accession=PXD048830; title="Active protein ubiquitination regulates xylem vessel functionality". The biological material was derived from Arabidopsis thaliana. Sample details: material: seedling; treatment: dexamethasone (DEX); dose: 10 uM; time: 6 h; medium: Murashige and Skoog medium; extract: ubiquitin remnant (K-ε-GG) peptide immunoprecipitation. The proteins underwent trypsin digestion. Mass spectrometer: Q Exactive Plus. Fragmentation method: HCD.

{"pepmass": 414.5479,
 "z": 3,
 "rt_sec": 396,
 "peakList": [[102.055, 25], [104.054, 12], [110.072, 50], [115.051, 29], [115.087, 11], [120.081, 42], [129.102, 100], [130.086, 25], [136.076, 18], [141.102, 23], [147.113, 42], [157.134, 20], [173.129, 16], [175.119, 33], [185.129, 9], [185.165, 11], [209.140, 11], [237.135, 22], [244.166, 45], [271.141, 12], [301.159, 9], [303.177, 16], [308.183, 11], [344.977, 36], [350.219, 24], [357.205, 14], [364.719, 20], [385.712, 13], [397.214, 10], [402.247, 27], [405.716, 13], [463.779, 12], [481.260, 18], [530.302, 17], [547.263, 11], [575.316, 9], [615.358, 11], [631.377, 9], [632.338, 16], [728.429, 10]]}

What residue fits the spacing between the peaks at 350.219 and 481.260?
With a residue mass of 131.040, methionine (M) matches the gap of 131.041.

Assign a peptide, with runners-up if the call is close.
1. HVIMEGGEK(+114.04)K - 99%

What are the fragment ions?
129.10 y1-H2O, 110.07 immonium H, 147.11 y1, 130.09 y1-NH3, 102.06 immonium E, 350.22 b3, 237.14 b2, 481.26 b4, 632.34 y5, 104.05 immonium M, 209.14 a2, 575.32 y4

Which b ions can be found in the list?
b2, b3 and b4.

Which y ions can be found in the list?
y1, y4 and y5.

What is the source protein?
FT-interacting protein 4 (FTIP4, Q9C8H3), residues 310 to 319; the same sequence is also encoded elsewhere (other genes: 1).